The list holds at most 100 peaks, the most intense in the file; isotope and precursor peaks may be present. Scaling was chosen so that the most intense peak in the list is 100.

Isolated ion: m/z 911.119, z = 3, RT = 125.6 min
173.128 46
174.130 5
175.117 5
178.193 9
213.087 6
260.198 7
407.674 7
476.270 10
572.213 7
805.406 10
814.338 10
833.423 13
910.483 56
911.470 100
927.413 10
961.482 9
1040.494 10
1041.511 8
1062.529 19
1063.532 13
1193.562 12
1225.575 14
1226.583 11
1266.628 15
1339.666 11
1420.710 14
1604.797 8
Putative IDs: {"SIPDTYAEHLIAGGLMTQEEVSEIK": "probable"}
Modified residues: none; Chemical formula: C119H191N29O42S; Share of listed intensity explained: 36%; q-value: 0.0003; Protein: 2-oxoadipate dehydrogenase complex component E1 (DHTKD1, Q96HY7); Location: 457-481; Taxon: Homo sapiens; Residues whose order the peaks leave open: S1-L10, I11-A12, G13-L15, E19-V21, S22-E23, I24-K25
Fragment assignments: {"173.128": "a2", "174.130": "a2 iso1", "213.087": "int(PD)", "260.198": "y2", "476.270": "y4", "833.423": "y7", "961.482": "y8", "1062.529": "y9", "1063.532": "y9 iso1", "1193.562": "y10", "1420.710": "y13", "1604.797": "y15"}

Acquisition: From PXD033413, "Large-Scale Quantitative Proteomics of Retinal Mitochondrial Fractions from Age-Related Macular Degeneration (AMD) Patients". Sample source (organism): Homo sapiens. The sample: material: retinal pigment epithelium, organelle-enriched fraction; clinical group: early AMD (Minnesota Grading System stage 2). Peptides were produced with trypsin as the protease. Instrument of acquisition: Orbitrap Fusion Lumos.